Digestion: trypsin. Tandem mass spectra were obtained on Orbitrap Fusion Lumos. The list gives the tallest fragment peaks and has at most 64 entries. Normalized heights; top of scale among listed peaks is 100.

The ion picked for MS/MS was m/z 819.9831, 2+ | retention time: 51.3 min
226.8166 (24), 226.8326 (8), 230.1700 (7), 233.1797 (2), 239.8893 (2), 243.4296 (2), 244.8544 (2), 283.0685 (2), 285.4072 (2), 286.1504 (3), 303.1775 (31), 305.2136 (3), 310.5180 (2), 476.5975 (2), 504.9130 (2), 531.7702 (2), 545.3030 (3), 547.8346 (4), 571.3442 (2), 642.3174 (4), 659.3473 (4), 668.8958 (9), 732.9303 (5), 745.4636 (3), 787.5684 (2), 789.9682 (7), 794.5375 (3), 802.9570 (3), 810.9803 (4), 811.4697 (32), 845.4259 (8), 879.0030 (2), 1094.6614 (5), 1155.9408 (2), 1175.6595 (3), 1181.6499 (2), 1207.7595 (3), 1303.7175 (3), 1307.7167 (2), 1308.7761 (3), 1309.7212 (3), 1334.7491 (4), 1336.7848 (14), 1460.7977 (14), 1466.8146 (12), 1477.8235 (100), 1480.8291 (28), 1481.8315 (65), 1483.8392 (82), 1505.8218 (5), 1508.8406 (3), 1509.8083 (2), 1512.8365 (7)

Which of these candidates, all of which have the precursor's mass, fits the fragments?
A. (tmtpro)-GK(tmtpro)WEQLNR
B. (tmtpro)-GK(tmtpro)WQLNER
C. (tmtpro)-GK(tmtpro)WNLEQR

Answer: C

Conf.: 0.99
Marked peaks: 303.1775 is y2+ +QR; 545.3030 is y4+ +LE; 659.3473 is y5+ +N; 845.4259 is y6+ +W; 794.5375 is b2+ +(tmtpro)-GK(tmtpro); 1094.6614 is b4+ +WN; 547.8346 is b4++; 1336.7848 is b6+ +LE; 668.8958 is b6++; 732.9303 is b7++ +Q; 286.1504 is y2-NH3+; 642.3174 is y5-NH3+; 810.9803 is precursor-H2O++; 811.4697 is precursor-NH3++; 305.2136 is intact tag